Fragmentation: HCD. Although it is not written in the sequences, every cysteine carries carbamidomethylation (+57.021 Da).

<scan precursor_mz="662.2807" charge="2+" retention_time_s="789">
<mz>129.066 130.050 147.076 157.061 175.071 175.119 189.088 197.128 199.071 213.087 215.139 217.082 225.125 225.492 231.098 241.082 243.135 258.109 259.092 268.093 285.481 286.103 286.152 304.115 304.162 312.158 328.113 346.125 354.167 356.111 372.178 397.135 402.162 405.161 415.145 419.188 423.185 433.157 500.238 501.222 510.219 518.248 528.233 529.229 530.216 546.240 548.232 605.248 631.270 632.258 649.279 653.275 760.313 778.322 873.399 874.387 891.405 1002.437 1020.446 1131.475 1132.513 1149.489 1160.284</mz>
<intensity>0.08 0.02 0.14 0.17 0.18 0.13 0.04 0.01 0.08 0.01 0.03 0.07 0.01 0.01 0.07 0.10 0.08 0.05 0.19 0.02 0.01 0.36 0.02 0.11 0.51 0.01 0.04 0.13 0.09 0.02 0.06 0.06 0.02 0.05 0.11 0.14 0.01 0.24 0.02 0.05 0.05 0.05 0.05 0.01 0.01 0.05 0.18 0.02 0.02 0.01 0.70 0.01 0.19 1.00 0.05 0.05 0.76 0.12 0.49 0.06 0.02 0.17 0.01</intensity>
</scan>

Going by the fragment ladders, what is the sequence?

The precursor ion (m/z 662.2807, charge 2+) has a neutral mass of 1322.547 Da.

The y series is read from the C-terminus and starts from water plus a proton (19.018):
y1 175.119: +156.101 = R
y2 304.162: +129.043 = E
y3 419.188: +115.026 = D
y4 548.232: +129.044 = E
y5 649.279: +101.047 = T
y6 778.322: +129.043 = E
y7 891.405: +113.083 = L/I
y8 1020.446: +129.041 = E
y9 1149.489: +129.043 = E
Subtracting the last y ion from MH+: 174.07 = a gap consistent with S + S

Take a proton (1.007) as the start and read the b series from the N-terminus:
b2 175.071: +174.064 = a gap consistent with S + S
b3 304.115: +129.044 = E
b4 433.157: +129.042 = E
b5 546.240: +113.083 = L/I

Sequence with mass gaps: {174.064}EELETEDER. Each L may be isoleucine.

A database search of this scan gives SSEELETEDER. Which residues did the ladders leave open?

The gap of 174.064 is SS, calculated 174.064.
The whole peptide comes to 1322.547 Da, against 1322.547 measured.

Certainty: 0.99
Peak annotations:
147.076 → a2+
157.061 → b2-H2O+
175.071 → b2+
175.119 → y1+
189.088 → int. SE-CO
199.071 → int. SE-H2O
213.087 → int. ET-H2O
215.139 → int. EL-CO
217.082 → int. SE
225.125 → int. EL-H2O
231.098 → int. ET
241.082 → int. EE-H2O
243.135 → int. EL
259.092 → int. EE
286.103 → b3-H2O+
286.152 → y2-H2O+
304.115 → b3+
304.162 → y2+
328.113 → int. SEE-H2O
346.125 → int. SEE
354.167 → int. EEL-H2O
372.178 → int. EEL
402.162 → y3-NH3+
405.161 → a4+
415.145 → b4-H2O+
419.188 → y3+
433.157 → b4+
501.222 → int. EELE
518.248 → a5+
528.233 → b5-H2O+
530.216 → y4-H2O+
546.240 → b5+
548.232 → y4+
631.270 → y5-H2O+
632.258 → y5-NH3+
649.279 → y5+
653.275 → parent-H2O++
760.313 → y6-H2O+
778.322 → y6+
873.399 → y7-H2O+
874.387 → y7-NH3+
891.405 → y7+
1002.437 → y8-H2O+
1020.446 → y8+
1131.475 → y9-H2O+
1149.489 → y9+